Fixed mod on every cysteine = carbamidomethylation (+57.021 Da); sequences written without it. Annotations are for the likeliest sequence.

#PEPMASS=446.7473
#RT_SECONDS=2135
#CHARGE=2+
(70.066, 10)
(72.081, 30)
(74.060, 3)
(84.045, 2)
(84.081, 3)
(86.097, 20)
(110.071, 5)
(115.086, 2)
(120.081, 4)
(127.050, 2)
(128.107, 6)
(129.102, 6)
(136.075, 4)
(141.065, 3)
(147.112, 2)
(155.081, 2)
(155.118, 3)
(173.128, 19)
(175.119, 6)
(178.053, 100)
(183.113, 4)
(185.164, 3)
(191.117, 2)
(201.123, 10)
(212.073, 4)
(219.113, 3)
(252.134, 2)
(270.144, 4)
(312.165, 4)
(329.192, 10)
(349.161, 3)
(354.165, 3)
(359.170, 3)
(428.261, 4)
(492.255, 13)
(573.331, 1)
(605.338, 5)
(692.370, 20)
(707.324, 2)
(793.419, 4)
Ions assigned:
V immonium: 72.081
L/I immonium: 86.097
y6: 692.370
a2: 173.128
y4: 492.255
P immonium: 70.066
y3: 329.192
b2: 201.123
y1: 175.119
y5: 605.338
y3-NH3: 312.165
b2-H2O: 183.113
y7: 793.419
Y immonium: 136.075
b3-H2O: 270.144
T immonium: 74.060
PG internal: 155.081
Candidate sequences:
  VTSIYPGR: 0.99
Modifications: none | Formula: C40H65N11O12 | Mass error: -1.5 ppm | Explained intensity: 50% | Cleavages seen: 6 of 7 | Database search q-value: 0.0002 | Source protein: Short chain dehydrogenase (RAM_47570, A0A9R0UEA1) | Order not shown by the fragments: P6-G7

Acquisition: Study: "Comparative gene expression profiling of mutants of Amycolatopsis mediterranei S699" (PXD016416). The sample is from Amycolatopsis mediterranei S699. Sample conditions: material: cells. Enzyme: trypsin. Spectra were acquired on Q Exactive.